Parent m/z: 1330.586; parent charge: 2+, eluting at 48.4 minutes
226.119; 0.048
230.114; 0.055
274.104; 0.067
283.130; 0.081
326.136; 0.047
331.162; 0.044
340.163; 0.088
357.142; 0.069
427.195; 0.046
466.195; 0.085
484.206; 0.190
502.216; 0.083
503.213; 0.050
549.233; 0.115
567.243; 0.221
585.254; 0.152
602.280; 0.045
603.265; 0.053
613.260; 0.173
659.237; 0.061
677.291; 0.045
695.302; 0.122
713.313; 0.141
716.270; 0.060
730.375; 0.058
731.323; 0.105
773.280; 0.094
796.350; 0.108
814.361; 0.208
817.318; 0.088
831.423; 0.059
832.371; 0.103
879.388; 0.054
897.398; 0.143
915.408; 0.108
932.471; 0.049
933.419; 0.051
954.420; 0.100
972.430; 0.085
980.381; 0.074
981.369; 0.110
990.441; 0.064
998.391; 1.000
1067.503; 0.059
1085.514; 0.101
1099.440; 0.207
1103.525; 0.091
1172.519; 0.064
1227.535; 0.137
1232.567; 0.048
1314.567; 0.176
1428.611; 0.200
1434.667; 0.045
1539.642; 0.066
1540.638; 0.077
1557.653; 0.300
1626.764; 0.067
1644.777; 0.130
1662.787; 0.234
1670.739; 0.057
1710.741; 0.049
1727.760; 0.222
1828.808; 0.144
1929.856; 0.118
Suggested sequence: EVDGTTQTTGIENSKTPQNSADCTY (confidence 99%)
PTMs: none; Explained intensity: 77%; Precursor neutral mass: 2659.157 Da
Assignments:
226.119; 0.048 [PQ internal]
230.114; 0.055 [TQ internal]
274.104; 0.067 [DGT internal]
283.130; 0.081 [y2]
326.136; 0.047 [b3-H2O]
331.162; 0.044 [TTQ internal]
340.163; 0.088 [PQN internal]
357.142; 0.069 [?]
427.195; 0.046 [PQNS internal]
466.195; 0.085 [?]
484.206; 0.190 [b5-H2O]
502.216; 0.083 [b5]
503.213; 0.050 [?]
549.233; 0.115 [?]
567.243; 0.221 [?]
585.254; 0.152 [b6-H2O]
602.280; 0.045 [?]
603.265; 0.053 [b6]
613.260; 0.173 [PQNSAD internal]
659.237; 0.061 [y6]
677.291; 0.045 [?]
695.302; 0.122 [?]
713.313; 0.141 [b7-H2O]
716.270; 0.060 [?]
730.375; 0.058 [?]
731.323; 0.105 [b7]
773.280; 0.094 [y7]
796.350; 0.108 [?]
814.361; 0.208 [b8-H2O]
817.318; 0.088 [?]
831.423; 0.059 [?]
832.371; 0.103 [b8]
879.388; 0.054 [?]
897.398; 0.143 [?]
915.408; 0.108 [b9-H2O]
932.471; 0.049 [?]
933.419; 0.051 [b9]
954.420; 0.100 [?]
972.430; 0.085 [b10-H2O]
980.381; 0.074 [y9-H2O]
981.369; 0.110 [y9-NH3]
990.441; 0.064 [b10]
998.391; 1.000 [y9]
1067.503; 0.059 [?]
1085.514; 0.101 [b11-H2O]
1099.440; 0.207 [y10]
1103.525; 0.091 [b11]
1172.519; 0.064 [?]
1227.535; 0.137 [y11]
1232.567; 0.048 [b12]
1314.567; 0.176 [y12]
1428.611; 0.200 [y13]
1434.667; 0.045 [?]
1539.642; 0.066 [y14-H2O]
1540.638; 0.077 [y14-NH3]
1557.653; 0.300 [y14]
1626.764; 0.067 [?]
1644.777; 0.130 [b16-H2O]
1662.787; 0.234 [b16]
1670.739; 0.057 [y15]
1710.741; 0.049 [y16-NH3]
1727.760; 0.222 [y16]
1828.808; 0.144 [y17]
1929.856; 0.118 [y18]

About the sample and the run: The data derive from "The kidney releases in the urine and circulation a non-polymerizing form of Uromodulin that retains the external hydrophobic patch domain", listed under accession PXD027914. Taxon: Homo sapiens. Experimental condition: method: Orbitrap Fusion Lumos, chymotrypsin digest, EThcD. Enzymatic digestion was performed using chymotrypsin. MS/MS fragmentation: HCD.